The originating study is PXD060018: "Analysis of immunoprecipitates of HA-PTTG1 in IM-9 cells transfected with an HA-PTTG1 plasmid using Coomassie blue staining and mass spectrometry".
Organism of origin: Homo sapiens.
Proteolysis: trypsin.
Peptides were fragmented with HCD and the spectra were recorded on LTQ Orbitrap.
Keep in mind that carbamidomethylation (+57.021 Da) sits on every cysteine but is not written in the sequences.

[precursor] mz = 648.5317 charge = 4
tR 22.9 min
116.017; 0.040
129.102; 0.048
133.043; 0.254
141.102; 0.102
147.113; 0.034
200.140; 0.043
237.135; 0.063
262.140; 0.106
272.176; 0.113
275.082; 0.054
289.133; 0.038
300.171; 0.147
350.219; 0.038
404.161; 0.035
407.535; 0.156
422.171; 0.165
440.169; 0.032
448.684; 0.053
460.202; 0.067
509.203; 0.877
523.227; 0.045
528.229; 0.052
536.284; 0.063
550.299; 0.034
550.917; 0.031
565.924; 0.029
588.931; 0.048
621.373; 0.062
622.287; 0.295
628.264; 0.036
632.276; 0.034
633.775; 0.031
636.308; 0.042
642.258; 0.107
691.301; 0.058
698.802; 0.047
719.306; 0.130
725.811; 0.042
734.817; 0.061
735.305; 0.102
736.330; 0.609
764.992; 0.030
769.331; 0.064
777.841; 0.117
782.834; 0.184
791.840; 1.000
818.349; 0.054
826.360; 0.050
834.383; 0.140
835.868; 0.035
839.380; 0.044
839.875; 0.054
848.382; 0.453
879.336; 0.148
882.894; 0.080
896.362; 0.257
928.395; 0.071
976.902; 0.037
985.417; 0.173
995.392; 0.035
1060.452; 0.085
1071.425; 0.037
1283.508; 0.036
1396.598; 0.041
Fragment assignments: 147.113 is y1 | 262.140 is y2 | 422.171 is y3 | 509.203 is y4 | 622.287 is y5 | 736.330 is y6 | 896.362 is y7 | 448.684 is y7(2+) | 300.171 is b2 | 460.202 is b3 | 818.349 is b6 | 1060.452 is b8 | 691.301 is b11(2+) | 734.817 is b12(2+) | 791.840 is b13(2+) | 528.229 is b13(3+) | 848.382 is b14(2+) | 565.924 is b14(3+) | 928.395 is b15(2+) | 985.417 is b16(2+) | 129.102 is y1-18 | 404.161 is y3-18 | 719.306 is y6-17 | 879.336 is y7-17 | 440.169 is y7-17(2+) | 725.811 is b12-18(2+) | 782.834 is b13-18(2+) | 839.380 is b14-18(2+) | 839.875 is b14-17(2+) | 976.902 is b16-17(2+) | 272.176 is a2 | 275.082 is internal CN | 289.133 is internal CK | 523.227 is internal PHSSN | 636.308 is internal PHSSNI | 133.043 is immonium C(cam)
Candidates: {"IWCKDDQNPHSSNICNISCDK": "99%"}
Modifications: only the fixed ones
Precursor error: -0.8 ppm
Explained intensity: 78%
Taxon: Bos taurus
Residues the ladder does not order: I1-W2, K4-D6, Q7-N8, P9-S11